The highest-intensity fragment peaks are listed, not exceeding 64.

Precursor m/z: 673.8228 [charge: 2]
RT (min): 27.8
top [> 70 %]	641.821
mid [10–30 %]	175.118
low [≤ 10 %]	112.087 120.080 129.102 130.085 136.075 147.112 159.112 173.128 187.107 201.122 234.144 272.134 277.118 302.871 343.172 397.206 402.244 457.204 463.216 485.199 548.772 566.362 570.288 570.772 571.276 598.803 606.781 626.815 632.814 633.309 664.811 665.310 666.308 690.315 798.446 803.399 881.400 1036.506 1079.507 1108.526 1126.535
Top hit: not identified
Observed mass: 1345.631 Da

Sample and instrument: The biological source of the sample is Mus musculus. Protease: trypsin. Instrument = Q Exactive; fragmentation = HCD.